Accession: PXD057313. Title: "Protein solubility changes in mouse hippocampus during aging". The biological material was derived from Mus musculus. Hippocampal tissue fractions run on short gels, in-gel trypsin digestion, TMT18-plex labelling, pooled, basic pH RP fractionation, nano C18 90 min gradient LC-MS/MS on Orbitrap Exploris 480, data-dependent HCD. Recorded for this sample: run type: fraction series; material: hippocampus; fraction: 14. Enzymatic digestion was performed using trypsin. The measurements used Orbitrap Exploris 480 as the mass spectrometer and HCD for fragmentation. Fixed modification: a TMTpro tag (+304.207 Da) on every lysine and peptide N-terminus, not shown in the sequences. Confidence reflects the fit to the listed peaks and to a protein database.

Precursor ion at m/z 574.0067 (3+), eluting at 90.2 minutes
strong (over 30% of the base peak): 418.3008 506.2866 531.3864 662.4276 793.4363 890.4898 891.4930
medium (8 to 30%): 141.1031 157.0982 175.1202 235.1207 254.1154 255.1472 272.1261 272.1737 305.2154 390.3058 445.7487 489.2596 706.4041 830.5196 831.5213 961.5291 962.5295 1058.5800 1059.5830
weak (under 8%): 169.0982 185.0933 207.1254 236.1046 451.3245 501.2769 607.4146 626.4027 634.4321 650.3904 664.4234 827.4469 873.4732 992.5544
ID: LIMPAPSSLPHPR
Confidence: 0.99
Next best: nothing close
Chemical formula: C72[13C]7H131N19[15N]2O19S | Theoretical neutral mass: 1718.9826 Da | Precursor error: +9.1 ppm | Bonds covered: 10 of 12 | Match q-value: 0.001 | From protein: Sorbin and SH3 domain containing 1 (Sorbs1, A0A5F8MPJ2) | Protein positions: 866-878 | Species: Mus musculus | Observed mass: 1718.998 Da | Residues whose order the peaks leave open: S8-L9, P10-H11
Identified fragments: 141.10 internal PA-CO | 157.10 internal PS-CO | 169.10 internal PA | 175.12 y1 | 185.09 internal PS | 207.13 internal PH-CO | 235.12 internal PH | 254.12 internal PSS-H2O | 255.15 y2-NH3 | 272.13 internal PSS | 272.17 y2 | 305.22 tag ion | 390.31 a1 | 418.30 b1 | 445.75 y8(2+) | 489.26 y4-NH3 | 506.29 y4 | 531.39 b2 | 634.43 a3 | 662.43 b3 | 706.40 y6 | 793.44 y7 | 830.52 b5 | 890.49 y8 | 891.49 y8 iso1 | 961.53 y9 | 1058.58 y10 | 1059.58 y10 iso1